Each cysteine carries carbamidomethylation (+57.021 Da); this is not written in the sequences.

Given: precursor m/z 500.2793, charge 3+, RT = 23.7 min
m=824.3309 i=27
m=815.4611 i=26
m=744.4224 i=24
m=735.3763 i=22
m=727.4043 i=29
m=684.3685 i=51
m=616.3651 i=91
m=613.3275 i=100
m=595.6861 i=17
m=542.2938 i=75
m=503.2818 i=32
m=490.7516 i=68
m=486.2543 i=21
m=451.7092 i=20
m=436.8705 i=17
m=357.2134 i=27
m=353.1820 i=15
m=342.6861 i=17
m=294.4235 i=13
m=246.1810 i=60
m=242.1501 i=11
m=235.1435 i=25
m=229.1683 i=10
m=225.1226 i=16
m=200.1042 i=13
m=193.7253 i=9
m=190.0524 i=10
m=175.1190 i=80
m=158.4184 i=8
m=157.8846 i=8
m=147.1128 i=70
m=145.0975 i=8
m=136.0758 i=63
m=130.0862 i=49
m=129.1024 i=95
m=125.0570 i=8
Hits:
* KASTPGAAAQIQEVK (99%)
Mods: none; Molecular formula: C64H111N19O22; Error: +0.6 ppm; Explained intensity: 64%; Cleavages seen: 8 of 14; Specificity: one end was not made by the enzyme
Assigned peaks:
- 613.33: b7
- 129.10: y1-H2O
- 616.37: y5
- 542.29: b6
- 147.11: y1
- 246.18: y2
- 684.37: b8
- 130.09: y1-NH3
- 503.28: y4
- 727.40: y6-NH3
- 357.21: y3-H2O
- 815.46: y7
- 744.42: y6
- 486.25: y4-NH3
- 342.69: b8^2+
- 200.10: int. AQ
- 242.15: int. QI

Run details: The sample was digested using trypsin. The measurements were made on Q Exactive.